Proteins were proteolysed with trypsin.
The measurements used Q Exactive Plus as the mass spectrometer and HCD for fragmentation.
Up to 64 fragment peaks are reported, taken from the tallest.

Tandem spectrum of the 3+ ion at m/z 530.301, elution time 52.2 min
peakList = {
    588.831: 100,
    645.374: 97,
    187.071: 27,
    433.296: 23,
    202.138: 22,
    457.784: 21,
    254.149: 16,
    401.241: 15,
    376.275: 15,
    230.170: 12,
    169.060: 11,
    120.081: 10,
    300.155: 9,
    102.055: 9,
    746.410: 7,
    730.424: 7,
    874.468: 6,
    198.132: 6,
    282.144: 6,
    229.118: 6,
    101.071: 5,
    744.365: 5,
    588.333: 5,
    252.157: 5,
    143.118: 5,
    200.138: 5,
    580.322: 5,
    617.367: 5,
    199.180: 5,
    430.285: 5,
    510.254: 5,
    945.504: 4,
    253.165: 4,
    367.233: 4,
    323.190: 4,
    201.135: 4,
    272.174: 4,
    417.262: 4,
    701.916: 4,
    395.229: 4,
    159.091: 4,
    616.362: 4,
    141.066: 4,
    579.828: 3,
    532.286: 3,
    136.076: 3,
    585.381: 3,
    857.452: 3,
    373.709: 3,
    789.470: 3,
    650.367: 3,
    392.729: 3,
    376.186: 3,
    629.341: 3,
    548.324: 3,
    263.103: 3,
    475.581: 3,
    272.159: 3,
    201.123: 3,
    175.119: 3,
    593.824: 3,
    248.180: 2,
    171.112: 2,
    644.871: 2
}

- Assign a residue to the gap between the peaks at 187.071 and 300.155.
  With a residue mass of 113.084, leucine or isoleucine (L/I) matches the gap of 113.084.

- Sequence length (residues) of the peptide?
  Its length is 12 residues.

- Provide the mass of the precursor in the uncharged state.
  Using (m/z − 1.00728) × 3, the mass is 1587.881 Da.

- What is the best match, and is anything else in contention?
  EGILDFLRPDGK[TMT6plex]
Posterior probability: 0.99

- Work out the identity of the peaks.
  a_1	102.055
Imm-F	120.081
int GI-CO	143.118
b_2-H2O	169.060
int GI	171.112
b_2	187.071
int LD-CO	201.123
int LD	229.118
tag ion	230.170
int DF	263.103
a_3	272.159
b_3-H2O	282.144
b_3	300.155
y_4(2+)	323.190
int LDF	376.186
y_1	376.275
y_5-NH3(2+)	392.729
b_4-H2O	395.229
y_5(2+)	401.241
int FLR	417.262
y_2	433.296
y_6(2+)	457.784
b_5-H2O	510.254
int DFLR	532.286
y_3	548.324
y_8-H2O(2+)	579.828
y_8-NH3(2+)	580.322
y_8(2+)	588.831
y_4	645.374
y_10(2+)	701.916
y_11(2+)	730.424

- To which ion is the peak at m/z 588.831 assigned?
  That peak, m/z 588.831, is y_8(2+): the last 8 residues (DFLRPDGK), charge 2+.

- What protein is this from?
  S-adenosylmethionine synthase (metK, A0A6P1ZJX8), residues 159 to 170.

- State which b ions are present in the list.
  b2 and b3.

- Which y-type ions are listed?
  y1, y2, y3, y4, y5, y6, y8, y10 and y11.